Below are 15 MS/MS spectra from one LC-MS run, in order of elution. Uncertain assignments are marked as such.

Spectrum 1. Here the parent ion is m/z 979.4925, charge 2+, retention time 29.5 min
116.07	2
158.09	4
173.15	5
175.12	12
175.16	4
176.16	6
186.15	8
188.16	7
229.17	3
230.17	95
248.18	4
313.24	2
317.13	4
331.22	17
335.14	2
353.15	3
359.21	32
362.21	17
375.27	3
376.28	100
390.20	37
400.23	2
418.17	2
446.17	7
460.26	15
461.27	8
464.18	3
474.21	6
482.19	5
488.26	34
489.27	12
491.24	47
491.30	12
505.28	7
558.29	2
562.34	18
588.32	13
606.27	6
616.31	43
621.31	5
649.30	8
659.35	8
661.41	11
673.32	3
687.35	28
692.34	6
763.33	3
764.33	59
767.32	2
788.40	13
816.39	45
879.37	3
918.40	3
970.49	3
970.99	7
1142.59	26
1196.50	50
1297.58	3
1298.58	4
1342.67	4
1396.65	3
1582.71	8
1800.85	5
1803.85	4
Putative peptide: [TMT6plex]-EEQAEPD[Dehydrated]GTEVADK[TMT6plex]
ID confidence: 0.65
Runners-up: [TMT6plex]-EEQAEPDGTE[Dehydrated]VADK[TMT6plex], 0.15; [TMT6plex]-EEQAEPDGT[Dehydrated]EVADK[TMT6plex], 0.05; another sequence or form, 0.15
Neutral mass: 1956.970 Da
Fragment annotation, taking the likeliest candidate:
230.17 → tag ion
331.22 → a1
353.15 → internal-PD[Dehydrated]GT
359.21 → b1
376.28 → y1
460.26 → a2
482.19 → internal-PD[Dehydrated]GTE
488.26 → b2
491.30 → y2
562.34 → y3
588.32 → a3
616.31 → b3
659.35 → a4
661.41 → y4
687.35 → b4
788.40 → a5
816.39 → b5
970.49 → precursor-H2O++
970.99 → precursor-NH3++
1142.59 → y9
1297.58 → b10
1298.58 → b10 isotope
1342.67 → y11
1396.65 → b11
1582.71 → b13

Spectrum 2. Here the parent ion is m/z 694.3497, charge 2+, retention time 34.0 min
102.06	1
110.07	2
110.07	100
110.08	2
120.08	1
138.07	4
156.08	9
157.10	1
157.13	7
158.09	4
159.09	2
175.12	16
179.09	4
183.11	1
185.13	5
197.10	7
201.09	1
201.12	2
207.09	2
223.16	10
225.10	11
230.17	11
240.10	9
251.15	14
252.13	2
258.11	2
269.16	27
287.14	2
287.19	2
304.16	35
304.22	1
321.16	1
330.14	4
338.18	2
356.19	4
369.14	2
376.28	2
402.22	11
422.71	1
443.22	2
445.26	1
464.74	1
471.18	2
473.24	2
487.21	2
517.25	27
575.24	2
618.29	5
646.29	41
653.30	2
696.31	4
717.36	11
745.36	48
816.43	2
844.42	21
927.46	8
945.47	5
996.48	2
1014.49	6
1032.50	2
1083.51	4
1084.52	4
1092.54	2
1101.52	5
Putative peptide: [TMT6plex]-GDDEVVTSSHL
ID confidence: 0.99
Elemental formula: C55[13C]4H95N14[15N]O23
Neutral mass: 1386.685 Da
Fragment annotation:
102.06 → imm. E
110.07 → imm. H
183.11 → internal-VT-H2O
197.10 → internal-SH-CO
201.12 → internal-VT
207.09 → internal-SH-H2O
225.10 → internal-SH
230.17 → tag ion
251.15 → y2-H2O
269.16 → y2
287.19 → b1
338.18 → y3-H2O
356.19 → y3
402.22 → b2
443.22 → y4
517.25 → b3
618.29 → a4
646.29 → b4
717.36 → a5
745.36 → b5
816.43 → a6
844.42 → b6
927.46 → b7-H2O
945.47 → b7
1014.49 → b8-H2O
1032.50 → b8

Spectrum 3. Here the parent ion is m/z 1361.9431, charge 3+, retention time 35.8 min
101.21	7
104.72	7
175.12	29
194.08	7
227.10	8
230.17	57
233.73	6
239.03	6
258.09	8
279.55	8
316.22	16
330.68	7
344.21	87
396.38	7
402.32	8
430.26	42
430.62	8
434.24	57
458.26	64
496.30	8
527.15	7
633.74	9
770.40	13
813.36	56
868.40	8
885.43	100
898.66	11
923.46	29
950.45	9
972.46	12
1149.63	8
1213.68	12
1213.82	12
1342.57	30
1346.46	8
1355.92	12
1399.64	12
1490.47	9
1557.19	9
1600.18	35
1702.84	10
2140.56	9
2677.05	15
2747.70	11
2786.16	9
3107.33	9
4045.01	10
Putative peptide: [TMT6plex]-NNPSQDSPC[Carbamidomethyl]GLPEEGTLSETDRETC[Carbamidomethyl]EQASTESATR via the M+1 peak
ID confidence: 0.90
Elemental formula: C158[13C]4H261N48[15N]O70S2
Neutral mass: 4082.807 Da (M+1 peak)
Fragment annotation:
175.12 → y1
227.10 → internal-PE
230.17 → tag ion
258.09 → internal-PC[Carbamidomethyl]
316.22 → a1
344.21 → b1
430.26 → a2
434.24 → y4
458.26 → b2
770.40 → b5
813.36 → y14++
868.40 → b6-NH3
885.43 → b6
950.45 → y9
972.46 → b7
1342.57 → y24++
1399.64 → b11

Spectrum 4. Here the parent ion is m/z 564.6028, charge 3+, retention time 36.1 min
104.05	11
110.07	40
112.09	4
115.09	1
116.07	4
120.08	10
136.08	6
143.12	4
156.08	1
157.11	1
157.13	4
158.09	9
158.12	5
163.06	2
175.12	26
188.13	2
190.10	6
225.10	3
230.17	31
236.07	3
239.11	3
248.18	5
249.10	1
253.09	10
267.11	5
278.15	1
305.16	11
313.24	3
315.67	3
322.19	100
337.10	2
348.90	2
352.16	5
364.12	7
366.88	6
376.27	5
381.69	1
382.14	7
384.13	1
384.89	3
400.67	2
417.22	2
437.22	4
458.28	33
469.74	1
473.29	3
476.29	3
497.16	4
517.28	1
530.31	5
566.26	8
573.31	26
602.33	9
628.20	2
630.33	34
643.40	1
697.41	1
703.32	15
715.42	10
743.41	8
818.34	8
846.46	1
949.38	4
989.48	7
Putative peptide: [TMT6plex]-K[Succinyl]N[Deamidated]GLMDHEDFR
ID confidence: 0.90
Elemental formula: C69[13C]4H111N18[15N]O25S
Neutral mass: 1690.787 Da
Fragment annotation:
104.05 → imm. M
110.07 → imm. H
112.09 → imm. R-NH3
120.08 → imm. F
157.11 → y1-H2O
158.09 → y1-NH3
175.12 → y1
225.10 → internal-DH-CO
230.17 → tag ion
239.11 → internal-HE-CO
249.10 → internal-HE-H2O
253.09 → internal-DH
267.11 → internal-HE
278.15 → b2-H2O++
305.16 → y2-NH3
315.67 → b3++
322.19 → y2
352.16 → y5++
364.12 → internal-DHE-H2O
382.14 → internal-DHE
384.13 → internal-MDH
400.67 → y6-H2O++
437.22 → y3
458.28 → b1
497.16 → internal-DHED
566.26 → y4
573.31 → b2
602.33 → a3
630.33 → b3
703.32 → y5
715.42 → a4
743.41 → b4
818.34 → y6
949.38 → y7
989.48 → b6

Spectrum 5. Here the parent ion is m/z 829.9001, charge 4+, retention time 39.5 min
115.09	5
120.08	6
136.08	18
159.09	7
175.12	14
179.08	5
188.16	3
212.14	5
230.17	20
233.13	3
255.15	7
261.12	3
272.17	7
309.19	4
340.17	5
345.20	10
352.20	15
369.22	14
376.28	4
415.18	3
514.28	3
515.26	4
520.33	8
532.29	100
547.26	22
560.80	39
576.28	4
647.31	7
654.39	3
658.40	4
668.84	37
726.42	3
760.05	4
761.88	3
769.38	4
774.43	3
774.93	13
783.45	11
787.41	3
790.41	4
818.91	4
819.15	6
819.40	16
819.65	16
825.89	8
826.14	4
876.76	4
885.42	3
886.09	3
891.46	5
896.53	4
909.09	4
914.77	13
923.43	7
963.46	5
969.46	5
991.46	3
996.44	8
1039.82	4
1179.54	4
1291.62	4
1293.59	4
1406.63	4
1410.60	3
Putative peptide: [TMT6plex]-DSDK[TMT6plex]TDTDWR[Deamidated]ARPTTDSFDDYPPR
ID confidence: 0.35
Runners-up: [TMT6plex]-DSDK[TMT6plex]TDTDWRAR[Deamidated]PTTDSFDDYPPR, 0.30; [TMT6plex]-DSDK[TMT6plex]TDTDWRARPTTDSFDDYPPR via the M+1 peak, 0.20; another sequence or form, 0.15
Neutral mass: 3315.571 Da
Fragment annotation, taking the likeliest candidate:
120.08 → imm. F
136.08 → imm. Y
159.09 → imm. W
175.12 → y1
230.17 → tag ion
233.13 → internal-YP-CO
255.15 → y2-NH3
261.12 → internal-YP
272.17 → y2
345.20 → b1
352.20 → y3-NH3
369.22 → y3
415.18 → internal-PTTD
514.28 → y4-H2O
515.26 → y4-NH3
532.29 → y4
547.26 → b3
560.80 → b6++
647.31 → y5
668.84 → b8++
761.88 → b9++
991.46 → y23+++
996.44 → y8

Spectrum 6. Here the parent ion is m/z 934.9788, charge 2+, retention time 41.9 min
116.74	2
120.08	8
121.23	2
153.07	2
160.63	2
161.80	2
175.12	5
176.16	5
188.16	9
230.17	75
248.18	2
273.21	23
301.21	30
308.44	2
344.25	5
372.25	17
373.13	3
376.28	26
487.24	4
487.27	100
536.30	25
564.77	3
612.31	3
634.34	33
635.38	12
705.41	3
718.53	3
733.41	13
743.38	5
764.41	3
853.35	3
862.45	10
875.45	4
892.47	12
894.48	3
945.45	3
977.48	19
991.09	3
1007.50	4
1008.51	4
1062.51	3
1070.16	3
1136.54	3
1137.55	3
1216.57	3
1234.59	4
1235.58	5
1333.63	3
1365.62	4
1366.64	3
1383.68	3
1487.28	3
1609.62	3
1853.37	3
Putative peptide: [TMT6plex]-AADFVEDQEVC[Carbamidomethyl]K[TMT6plex]
ID confidence: 0.99
Elemental formula: C75[13C]8H131N17[15N]2O27S
Neutral mass: 1867.943 Da
Fragment annotation:
120.08 → imm. F
230.17 → tag ion
273.21 → a1
301.21 → b1
344.25 → a2
372.25 → b2
373.13 → internal-EDQ
376.28 → y1
487.27 → b3
536.30 → y2
634.34 → b4
635.38 → y3
705.41 → a5
733.41 → b5
764.41 → y4
862.45 → b6
875.45 → y5-NH3
892.47 → y5
977.48 → b7
1007.50 → y6
1008.51 → y6 isotope
1136.54 → y7
1216.57 → b9-H2O
1234.59 → b9
1235.58 → b9 isotope

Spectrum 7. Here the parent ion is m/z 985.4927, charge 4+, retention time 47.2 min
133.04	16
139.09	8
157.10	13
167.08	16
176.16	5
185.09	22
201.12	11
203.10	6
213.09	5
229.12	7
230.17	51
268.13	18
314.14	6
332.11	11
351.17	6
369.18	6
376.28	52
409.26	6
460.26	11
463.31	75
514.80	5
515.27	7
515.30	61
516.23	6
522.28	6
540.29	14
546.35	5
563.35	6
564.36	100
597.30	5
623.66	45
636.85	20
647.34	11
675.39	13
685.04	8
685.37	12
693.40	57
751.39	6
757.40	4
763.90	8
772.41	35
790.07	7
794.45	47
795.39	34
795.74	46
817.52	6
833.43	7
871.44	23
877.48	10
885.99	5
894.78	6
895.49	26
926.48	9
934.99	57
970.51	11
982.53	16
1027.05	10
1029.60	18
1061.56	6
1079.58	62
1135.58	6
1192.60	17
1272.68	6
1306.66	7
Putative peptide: [TMT6plex]-TEK[TMT6plex]PDQDRDPIDALSEDLDSC[Carbamidomethyl]PSTTETSK[TMT6plex] via the M+1 peak
ID confidence: 0.99
Elemental formula: C155[13C]12H272N39[15N]3O64S
Neutral mass: 3937.942 Da (M+1 peak)
Fragment annotation:
133.04 → imm. C(cam)
157.10 → internal-PS-CO
167.08 → internal-PS-H2O
185.09 → internal-PS
201.12 → internal-LS
203.10 → internal-TT
213.09 → internal-PD
229.12 → internal-ID
230.17 → tag ion
332.11 → internal-SED
376.28 → y1
409.26 → b3++
460.26 → b2
463.31 → y2
515.27 → b9+++
515.30 → b5++
516.23 → internal-PSTTE
540.29 → y8++
546.35 → y3-H2O
564.36 → y3
623.66 → b12+++
636.85 → b7++
647.34 → b13+++
675.39 → y4-H2O
685.04 → b14+++
685.37 → b14+++ isotope
693.40 → y4
763.90 → b9-NH3++
772.41 → b9++
794.45 → y5
817.52 → b3
871.44 → b19+++
877.48 → b11++
895.49 → y6
926.48 → b12-NH3++
934.99 → b12++
970.51 → b13++
982.53 → y7
1027.05 → b14++
1029.60 → b5
1061.56 → y8-H2O
1079.58 → y8
1192.60 → b17++
1272.68 → b7
1306.66 → b19++

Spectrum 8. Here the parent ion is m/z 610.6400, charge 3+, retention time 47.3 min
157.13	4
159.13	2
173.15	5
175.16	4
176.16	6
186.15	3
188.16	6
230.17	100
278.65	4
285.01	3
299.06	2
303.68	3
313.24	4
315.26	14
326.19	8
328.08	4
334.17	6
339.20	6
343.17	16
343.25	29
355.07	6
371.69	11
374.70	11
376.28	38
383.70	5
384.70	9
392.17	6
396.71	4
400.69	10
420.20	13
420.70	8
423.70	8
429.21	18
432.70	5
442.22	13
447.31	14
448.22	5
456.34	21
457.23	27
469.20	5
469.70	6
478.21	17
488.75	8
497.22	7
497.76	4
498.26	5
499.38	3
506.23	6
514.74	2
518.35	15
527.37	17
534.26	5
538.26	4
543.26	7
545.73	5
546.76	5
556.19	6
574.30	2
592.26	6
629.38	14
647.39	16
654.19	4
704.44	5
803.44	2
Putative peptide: [TMT6plex]-ILAC[Carbamidomethyl]DDLDEAAK[TMT6plex] plus a calcium ion in place of two protons (+37.947 Da), site not determined
ID confidence: 0.90
Neutral mass: 1828.898 Da
Fragment annotation:
230.17 → tag ion
315.26 → a1
343.25 → b1
376.28 → y1
392.17 → y5-NH3++
400.69 → y5++
447.31 → y2
448.22 → y6-H2O++
456.34 → b2
457.23 → y6++
499.38 → a3
506.23 → y7-NH3++
514.74 → y7++
518.35 → y3
527.37 → b3
629.38 → y4-H2O
647.39 → y4

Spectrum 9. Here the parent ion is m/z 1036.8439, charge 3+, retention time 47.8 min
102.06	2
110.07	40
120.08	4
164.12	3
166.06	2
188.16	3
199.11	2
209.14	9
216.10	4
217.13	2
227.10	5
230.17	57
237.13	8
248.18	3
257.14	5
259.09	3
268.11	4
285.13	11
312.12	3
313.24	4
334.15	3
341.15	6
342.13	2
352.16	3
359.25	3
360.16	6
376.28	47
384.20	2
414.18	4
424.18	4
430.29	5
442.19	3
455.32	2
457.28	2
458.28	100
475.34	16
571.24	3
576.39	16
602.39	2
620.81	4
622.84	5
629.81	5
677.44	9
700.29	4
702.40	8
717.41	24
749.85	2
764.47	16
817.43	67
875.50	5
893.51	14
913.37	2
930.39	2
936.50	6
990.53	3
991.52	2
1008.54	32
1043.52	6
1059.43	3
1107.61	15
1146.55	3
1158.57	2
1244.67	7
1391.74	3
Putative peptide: [TMT6plex]-K[Succinyl]PFDPENTEEAEFHVDESTTVK[TMT6plex] via the M+1 peak
ID confidence: 0.90
Elemental formula: C131[13C]8H209N29[15N]2O49
Neutral mass: 3107.510 Da (M+1 peak)
Fragment annotation:
102.06 → imm. E
110.07 → imm. H
120.08 → imm. F
199.11 → internal-PE-CO
209.14 → internal-HV-CO
216.10 → internal-NT
227.10 → internal-PE
230.17 → tag ion
237.13 → internal-HV
257.14 → internal-FH-CO
259.09 → internal-EE
285.13 → internal-FH
341.15 → internal-PEN
342.13 → internal-DPE
352.16 → internal-HVD
359.25 → y1-NH3
360.16 → internal-PFD
376.28 → y1
384.20 → internal-FHV
414.18 → internal-EFH
430.29 → a1
442.19 → internal-PENT
458.28 → b1
475.34 → y2
571.24 → internal-PENTE
576.39 → y3
620.81 → b8-H2O++
622.84 → y9++
629.81 → b8++
677.44 → y4
702.40 → b3
749.85 → b10-H2O++
764.47 → y5
817.43 → b4
875.50 → y6-H2O
893.51 → y6
990.53 → y7-H2O
991.52 → y7-NH3
1008.54 → y7
1043.52 → b6
1107.61 → y8
1244.67 → y9
1391.74 → y10

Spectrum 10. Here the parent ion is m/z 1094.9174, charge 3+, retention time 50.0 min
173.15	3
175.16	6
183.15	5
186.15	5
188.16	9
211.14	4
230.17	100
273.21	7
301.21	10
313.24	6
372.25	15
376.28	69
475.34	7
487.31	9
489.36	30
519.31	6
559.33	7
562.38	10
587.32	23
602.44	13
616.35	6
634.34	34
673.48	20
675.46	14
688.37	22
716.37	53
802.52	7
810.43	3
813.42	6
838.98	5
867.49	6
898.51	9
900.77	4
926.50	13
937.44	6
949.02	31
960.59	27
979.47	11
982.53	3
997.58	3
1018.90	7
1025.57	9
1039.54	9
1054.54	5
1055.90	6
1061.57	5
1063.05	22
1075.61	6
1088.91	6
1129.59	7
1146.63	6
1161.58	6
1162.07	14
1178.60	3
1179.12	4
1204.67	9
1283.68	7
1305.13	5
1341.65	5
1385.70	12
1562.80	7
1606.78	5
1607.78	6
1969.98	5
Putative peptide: [TMT6plex]-EK[Succinyl]EPIVGSTDYGK[TMT6plex]DEDSAEALLK[TMT6plex] via the M+1 peak
ID confidence: 0.90
Elemental formula: C135[13C]12H236N29[15N]3O51
Neutral mass: 3281.730 Da (M+1 peak)
Fragment annotation:
183.15 → internal-PI-CO
211.14 → internal-PI
230.17 → tag ion
376.28 → y1
489.36 → y2
559.33 → a2
587.32 → b2
602.44 → y3
673.48 → y4
688.37 → a3
716.37 → b3
802.52 → y5
813.42 → b4
838.98 → y11++
867.49 → y12++
898.51 → a5
926.50 → b5
949.02 → y13++
960.59 → y7
997.58 → a6
1025.57 → b6
1039.54 → b14++
1075.61 → y8
1088.91 → precursor-NH3+++
1161.58 → b16++
1162.07 → b16++ isotope
1204.67 → y9
1283.68 → y20++
1305.13 → b19++
1385.70 → b10

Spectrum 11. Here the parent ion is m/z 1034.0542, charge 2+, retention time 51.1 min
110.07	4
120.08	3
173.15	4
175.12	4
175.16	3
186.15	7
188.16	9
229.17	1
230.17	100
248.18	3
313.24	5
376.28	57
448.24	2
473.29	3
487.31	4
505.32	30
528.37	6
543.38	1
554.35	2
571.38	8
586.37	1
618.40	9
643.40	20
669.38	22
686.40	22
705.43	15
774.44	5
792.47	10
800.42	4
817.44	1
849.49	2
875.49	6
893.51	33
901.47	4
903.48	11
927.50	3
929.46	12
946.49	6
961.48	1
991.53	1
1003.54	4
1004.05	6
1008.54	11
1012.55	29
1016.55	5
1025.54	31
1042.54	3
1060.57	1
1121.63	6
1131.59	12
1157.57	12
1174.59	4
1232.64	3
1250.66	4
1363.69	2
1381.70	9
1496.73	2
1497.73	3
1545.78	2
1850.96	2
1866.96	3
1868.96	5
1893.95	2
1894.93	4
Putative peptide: [TMT6plex]-LK[Succinyl]DMELDTSSIEK[TMT6plex]
ID confidence: 0.90
Elemental formula: C83[13C]8H153N17[15N]2O32S
Neutral mass: 2066.094 Da
Fragment annotation:
230.17 → tag ion
376.28 → y1
487.31 → y2-H2O
505.32 → y2
618.40 → y3
705.43 → y4
792.47 → y5
800.42 → b4-NH3
875.49 → y6-H2O
893.51 → y6
929.46 → b5-NH3
946.49 → b5
991.53 → y7-NH3
1008.54 → y7
1025.54 → precursor-NH3++
1042.54 → b6-NH3
1121.63 → y8
1157.57 → b7-NH3
1174.59 → b7
1250.66 → y9
1363.69 → y10-H2O
1381.70 → y10
1496.73 → y11

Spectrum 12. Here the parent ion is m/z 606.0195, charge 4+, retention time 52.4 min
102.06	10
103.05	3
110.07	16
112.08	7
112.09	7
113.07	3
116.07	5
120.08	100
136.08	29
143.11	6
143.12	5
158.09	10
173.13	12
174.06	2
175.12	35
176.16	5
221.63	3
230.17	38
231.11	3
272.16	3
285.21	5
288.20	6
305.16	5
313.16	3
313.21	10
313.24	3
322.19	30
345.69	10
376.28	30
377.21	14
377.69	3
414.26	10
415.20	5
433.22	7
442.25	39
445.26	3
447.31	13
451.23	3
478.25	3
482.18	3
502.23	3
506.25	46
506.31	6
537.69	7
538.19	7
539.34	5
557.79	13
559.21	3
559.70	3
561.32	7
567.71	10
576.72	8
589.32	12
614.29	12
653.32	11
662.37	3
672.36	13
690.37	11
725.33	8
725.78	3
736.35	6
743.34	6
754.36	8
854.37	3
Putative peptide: [TMT6plex]-M[Oxidation]EFTVTSLDENQEYEFR and a potassium ion in place of a proton (+37.956 Da), position not fixed by the fragments
ID confidence: 0.90
Neutral mass: 2420.049 Da
Fragment annotation:
102.06 → imm. E
112.09 → imm. R-NH3
120.08 → imm. F
136.08 → imm. Y
158.09 → y1-NH3
175.12 → y1
230.17 → tag ion
305.16 → y2-NH3
322.19 → y2
377.21 → b1
433.22 → y3-H2O
442.25 → b2-CH4SO
451.23 → y3
478.25 → a2
506.25 → b2
567.71 → y8-H2O++
576.72 → y8++
589.32 → b3-CH4SO
614.29 → y4
653.32 → b3
690.37 → b4-CH4SO
725.33 → y5-H2O
725.78 → y11-NH3++
736.35 → b4-H2O
743.34 → y5
754.36 → b4
854.37 → y6-NH3

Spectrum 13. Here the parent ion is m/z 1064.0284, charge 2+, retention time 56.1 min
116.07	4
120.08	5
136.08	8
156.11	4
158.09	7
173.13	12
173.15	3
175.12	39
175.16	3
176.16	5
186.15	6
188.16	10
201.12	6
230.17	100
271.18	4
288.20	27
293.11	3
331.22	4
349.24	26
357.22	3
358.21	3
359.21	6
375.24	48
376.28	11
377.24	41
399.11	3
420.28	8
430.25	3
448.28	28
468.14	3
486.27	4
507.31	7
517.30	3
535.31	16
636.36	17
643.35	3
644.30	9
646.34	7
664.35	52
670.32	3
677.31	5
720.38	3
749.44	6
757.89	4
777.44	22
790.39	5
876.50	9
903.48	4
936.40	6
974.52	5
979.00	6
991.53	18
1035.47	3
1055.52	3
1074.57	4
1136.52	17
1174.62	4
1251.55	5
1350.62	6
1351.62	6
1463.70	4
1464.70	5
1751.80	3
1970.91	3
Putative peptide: [TMT6plex]-FASEIVDTVYED[Dehydrated]GDSIR
ID confidence: 0.45
Runners-up: [TMT6plex]-FASEIVDTVYEDGD[Dehydrated]SIR, 0.45
Neutral mass: 2126.042 Da
Fragment annotation, taking the likeliest candidate:
120.08 → imm. F
136.08 → imm. Y
158.09 → y1-NH3
173.13 → internal-TV-CO
175.12 → y1
201.12 → internal-TV
230.17 → tag ion
271.18 → y2-NH3
288.20 → y2
293.11 → internal-YE
349.24 → a1
357.22 → y3-H2O
358.21 → y3-NH3
375.24 → y3
377.24 → b1
399.11 → internal-ED[Dehydrated]GD
420.28 → a2
448.28 → b2
507.31 → a3
517.30 → b3-H2O
535.31 → b3
636.36 → a4
644.30 → y6
646.34 → b4-H2O
664.35 → b4
749.44 → a5
777.44 → b5
876.50 → b6
936.40 → y8
991.53 → b7
1035.47 → y9
1055.52 → precursor-NH3++
1074.57 → b8-H2O
1136.52 → y10
1251.55 → y11
1350.62 → y12
1351.62 → y12 isotope
1463.70 → y13
1464.70 → y13 isotope

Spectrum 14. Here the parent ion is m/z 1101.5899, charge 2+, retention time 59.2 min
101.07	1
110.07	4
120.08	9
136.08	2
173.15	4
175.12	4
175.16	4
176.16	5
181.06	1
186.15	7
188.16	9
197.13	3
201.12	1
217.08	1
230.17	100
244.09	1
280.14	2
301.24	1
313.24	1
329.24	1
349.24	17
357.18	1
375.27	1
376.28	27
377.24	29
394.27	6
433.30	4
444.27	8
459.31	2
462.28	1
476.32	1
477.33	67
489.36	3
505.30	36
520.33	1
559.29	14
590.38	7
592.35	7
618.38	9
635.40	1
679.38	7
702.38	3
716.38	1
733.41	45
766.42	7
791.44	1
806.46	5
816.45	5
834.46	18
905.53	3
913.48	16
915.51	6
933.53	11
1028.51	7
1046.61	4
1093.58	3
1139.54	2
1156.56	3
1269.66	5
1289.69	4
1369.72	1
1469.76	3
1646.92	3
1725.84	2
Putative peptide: [TMT6plex]-FQLDTVLQN[Deamidated]FSSDTK[TMT6plex]
ID confidence: 0.99
Elemental formula: C93[13C]8H158N20[15N]2O32
Neutral mass: 2201.165 Da
Fragment annotation:
101.07 → imm. Q
120.08 → imm. F
201.12 → internal-TV
217.08 → internal-DT
230.17 → tag ion
244.09 → internal-QN[Deamidated]
349.24 → a1
357.18 → internal-QLD
376.28 → y1
377.24 → b1
459.31 → y2-H2O
477.33 → y2
505.30 → b2
590.38 → a3
592.35 → y3
618.38 → b3
679.38 → y4
716.38 → b4-NH3
733.41 → b4
766.42 → y5
806.46 → a5
816.45 → b5-H2O
834.46 → b5
905.53 → a6
913.48 → y6
915.51 → b6-H2O
933.53 → b6
1028.51 → y7
1046.61 → b7
1139.54 → y8-NH3
1156.56 → y8
1269.66 → y9
1289.69 → b9
1469.76 → y11

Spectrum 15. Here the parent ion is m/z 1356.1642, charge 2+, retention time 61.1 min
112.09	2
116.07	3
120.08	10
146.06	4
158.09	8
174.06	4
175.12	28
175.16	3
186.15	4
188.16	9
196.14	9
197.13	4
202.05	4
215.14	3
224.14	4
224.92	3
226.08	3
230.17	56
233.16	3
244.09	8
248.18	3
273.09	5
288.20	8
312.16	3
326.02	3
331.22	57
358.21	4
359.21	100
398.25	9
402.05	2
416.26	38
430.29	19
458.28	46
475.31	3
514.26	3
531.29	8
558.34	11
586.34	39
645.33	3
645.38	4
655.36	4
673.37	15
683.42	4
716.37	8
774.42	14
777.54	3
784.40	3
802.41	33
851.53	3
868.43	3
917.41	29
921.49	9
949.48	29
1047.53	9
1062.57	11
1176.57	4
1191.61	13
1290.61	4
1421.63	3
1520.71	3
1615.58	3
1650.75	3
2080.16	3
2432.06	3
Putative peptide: [TMT6plex]-EVQSEFIEVMNEIW[Dioxidation]ANDQIR
ID confidence: 0.90
Elemental formula: C115[13C]4H184N29[15N]O40S
Neutral mass: 2710.314 Da
Fragment annotation:
112.09 → imm. R-NH3
120.08 → imm. F
158.09 → y1-NH3
175.12 → y1
226.08 → internal-NE-H2O
230.17 → tag ion
244.09 → internal-NE
288.20 → y2
331.22 → a1
359.21 → b1
398.25 → y3-H2O
416.26 → y3
430.29 → a2
458.28 → b2
514.26 → y4-NH3
531.29 → y4
558.34 → a3
586.34 → b3
645.33 → y5
645.38 → a4
655.36 → b4-H2O
673.37 → b4
716.37 → y6
774.42 → a5
784.40 → b5-H2O
802.41 → b5
917.41 → y7-NH3
921.49 → a6
949.48 → b6
1047.53 → y8
1062.57 → b7
1176.57 → y9
1191.61 → b8
1290.61 → y10
1421.63 → y11
1520.71 → y12

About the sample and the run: Sample species: Mus musculus. Sample details: strain: C57BL/6 background; material: tibialis anterior muscle; health: mixed: healthy and Duchenne muscular dystrophy models; multiplexed genotypes: wild type, mdx, mdx52 (3 mice each); fraction: IEF fraction 11. The enzyme used for digestion was trypsin. Data were collected with HCD fragmentation on Q Exactive.